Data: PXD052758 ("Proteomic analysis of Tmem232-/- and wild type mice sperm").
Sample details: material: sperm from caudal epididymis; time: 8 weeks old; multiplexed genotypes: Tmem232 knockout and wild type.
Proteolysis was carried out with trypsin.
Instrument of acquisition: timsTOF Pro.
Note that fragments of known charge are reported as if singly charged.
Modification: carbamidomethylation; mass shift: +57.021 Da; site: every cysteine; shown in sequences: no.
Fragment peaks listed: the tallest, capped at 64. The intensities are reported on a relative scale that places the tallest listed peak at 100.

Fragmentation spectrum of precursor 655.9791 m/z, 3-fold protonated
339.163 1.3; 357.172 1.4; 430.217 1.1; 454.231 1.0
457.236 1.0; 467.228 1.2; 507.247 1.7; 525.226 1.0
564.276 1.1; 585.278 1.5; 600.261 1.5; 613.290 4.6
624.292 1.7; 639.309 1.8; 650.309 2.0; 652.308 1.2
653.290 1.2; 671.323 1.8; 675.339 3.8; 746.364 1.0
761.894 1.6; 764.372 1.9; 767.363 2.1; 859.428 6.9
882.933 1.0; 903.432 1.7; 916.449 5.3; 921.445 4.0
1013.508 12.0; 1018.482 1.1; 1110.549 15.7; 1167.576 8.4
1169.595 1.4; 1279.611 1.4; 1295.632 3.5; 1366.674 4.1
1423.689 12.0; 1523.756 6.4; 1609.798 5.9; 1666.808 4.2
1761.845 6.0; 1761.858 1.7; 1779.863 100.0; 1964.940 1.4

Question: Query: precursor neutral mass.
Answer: Evaluating 3 × (m/z − 1.00728) gives 1964.915 Da.

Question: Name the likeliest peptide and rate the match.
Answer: GEP(ox)GSVGAQGPPGPSGEEGKR [85%]

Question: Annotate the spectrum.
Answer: y6 675.339, y8 859.428, y8 2+ 430.217, y9 916.449, y10 1013.508, y10 2+ 507.247, y11 1110.549, y12 1167.576, y13 1295.632, y14 1366.674, y15 1423.689, y16 2+ 761.894, y17 1609.798, y18 1666.808, y19 1779.863, b7 600.261, y13-H2O 2+ 639.309, y19-H2O 1761.858, b6-H2O 525.226, b8-H2O 653.290, prec-NH3 3+ 650.309